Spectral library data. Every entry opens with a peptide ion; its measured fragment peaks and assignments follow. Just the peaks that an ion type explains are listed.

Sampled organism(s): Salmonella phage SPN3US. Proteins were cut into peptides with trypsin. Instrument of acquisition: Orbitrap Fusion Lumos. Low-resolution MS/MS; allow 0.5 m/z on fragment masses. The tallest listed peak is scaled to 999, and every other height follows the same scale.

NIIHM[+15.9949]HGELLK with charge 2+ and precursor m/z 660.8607
110.08=336 = immonium H, 129.13=667 = y1-H2O, 147.18=438 = y1, 200.23=999 = a2, 228.21=650 = b2,
260.25=296 = y2, 341.28=206 = b3, 373.31=213 = y3, 478.24=203 = b4, 490.73=337 = y8++,
547.40=279 = y9++, 559.57=263 = y5, 651.94=915 = p-H2O++, 696.60=207 = y6, 843.56=245 = y7,
980.46=289 = y8
Match probability: 99%

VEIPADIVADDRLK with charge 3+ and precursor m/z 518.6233
129.10=101 = y1-H2O, 147.11=68 = y1, 201.15=479 = a2, 229.20=648 = b2, 260.22=59 = y2,
405.06=107 = y11+++, 416.34=74 = y3, 510.48=62 = b5, 531.37=150 = y4, 558.48=83 = y10++,
607.11=999 = y11++, 625.31=52 = b6, 646.32=82 = y5, 663.32=115 = y12++, 717.40=298 = y6,
718.50=145 = y6 iso1, 816.46=233 = y7, 817.44=158 = y7 iso1, 929.57=67 = y8, 1044.60=85 = y9
Match probability: 99%